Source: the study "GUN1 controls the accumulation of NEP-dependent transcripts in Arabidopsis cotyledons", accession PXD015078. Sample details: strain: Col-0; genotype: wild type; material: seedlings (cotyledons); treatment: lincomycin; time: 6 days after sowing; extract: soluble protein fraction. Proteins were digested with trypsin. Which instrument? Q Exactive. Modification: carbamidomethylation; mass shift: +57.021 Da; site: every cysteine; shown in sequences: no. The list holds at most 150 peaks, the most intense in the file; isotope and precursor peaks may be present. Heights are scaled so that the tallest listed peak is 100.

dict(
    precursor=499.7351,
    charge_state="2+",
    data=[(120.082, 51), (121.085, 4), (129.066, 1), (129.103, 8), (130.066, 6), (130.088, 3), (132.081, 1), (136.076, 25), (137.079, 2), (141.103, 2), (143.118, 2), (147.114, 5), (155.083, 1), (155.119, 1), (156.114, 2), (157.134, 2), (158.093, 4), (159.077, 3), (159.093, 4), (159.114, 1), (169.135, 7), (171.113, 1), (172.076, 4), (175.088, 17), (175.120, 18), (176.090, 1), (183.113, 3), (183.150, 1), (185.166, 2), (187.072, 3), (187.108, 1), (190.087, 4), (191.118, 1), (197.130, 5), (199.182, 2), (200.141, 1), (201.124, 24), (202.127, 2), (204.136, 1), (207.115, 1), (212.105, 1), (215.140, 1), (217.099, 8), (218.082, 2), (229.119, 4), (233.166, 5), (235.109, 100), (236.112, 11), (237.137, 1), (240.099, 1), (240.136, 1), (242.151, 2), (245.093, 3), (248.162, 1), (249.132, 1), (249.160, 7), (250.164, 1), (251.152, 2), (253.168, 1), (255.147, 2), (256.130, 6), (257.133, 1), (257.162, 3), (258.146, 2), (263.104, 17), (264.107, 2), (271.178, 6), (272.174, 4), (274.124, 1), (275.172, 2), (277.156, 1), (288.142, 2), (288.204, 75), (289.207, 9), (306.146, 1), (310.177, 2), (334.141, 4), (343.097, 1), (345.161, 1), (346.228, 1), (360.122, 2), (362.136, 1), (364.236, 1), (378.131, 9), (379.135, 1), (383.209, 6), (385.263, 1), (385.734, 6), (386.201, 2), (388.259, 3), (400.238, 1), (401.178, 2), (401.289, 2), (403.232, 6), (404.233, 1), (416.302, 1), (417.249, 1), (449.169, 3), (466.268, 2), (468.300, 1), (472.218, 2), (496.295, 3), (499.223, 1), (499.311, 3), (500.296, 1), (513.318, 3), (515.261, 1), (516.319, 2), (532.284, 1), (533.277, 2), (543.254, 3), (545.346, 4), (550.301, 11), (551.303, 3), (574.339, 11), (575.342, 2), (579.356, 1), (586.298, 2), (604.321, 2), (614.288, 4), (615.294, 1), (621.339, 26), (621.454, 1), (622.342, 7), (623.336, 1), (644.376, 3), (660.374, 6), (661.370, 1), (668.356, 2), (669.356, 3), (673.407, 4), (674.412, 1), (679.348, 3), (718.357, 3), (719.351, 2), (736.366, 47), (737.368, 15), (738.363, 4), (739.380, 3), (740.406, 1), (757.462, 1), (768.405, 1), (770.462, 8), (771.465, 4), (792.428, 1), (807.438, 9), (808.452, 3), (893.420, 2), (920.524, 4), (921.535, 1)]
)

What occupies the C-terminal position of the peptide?
R, arginine.

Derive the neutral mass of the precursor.
Neutral mass: 997.456 Da; formula: (m/z − 1.00728) × 2.

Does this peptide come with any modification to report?
No, none.

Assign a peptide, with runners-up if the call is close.
DFDAFDLR (prob. 0.99)

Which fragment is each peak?
120.082 = imm(F), 121.085 = imm(F) M+1, 158.093 = y1-17, 159.077 = internal DA-28, 175.120 = y1, 187.072 = internal DA, 201.124 = internal DL-28, 202.127 = internal DL-28 M+1, 229.119 = internal DL, 235.109 = a2, 236.112 = a2 M+1, 245.093 = b2-18, 263.104 = b2, 264.107 = b2 M+1, 271.178 = y2-17, 288.204 = y2, 289.207 = y2 M+1, 334.141 = internal FDA, 360.122 = b3-18, 378.131 = b3, 379.135 = b3 M+1, 386.201 = y3-17, 403.232 = y3, 404.233 = y3 M+1, 449.169 = b4, 533.277 = y4-17, 550.301 = y4, 551.303 = y4 M+1, 621.339 = y5, 622.342 = y5 M+1, 718.357 = y6-18, 736.366 = y6, 737.368 = y6 M+1

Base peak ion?
m/z 235.109 is a2: the first 2 residues (DF), charge 1+, minus CO.

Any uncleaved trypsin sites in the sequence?
No.

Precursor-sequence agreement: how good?
Expected m/z 499.7325; deviation +5.1 ppm.

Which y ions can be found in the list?
y1, y2, y3, y4, y5 and y6.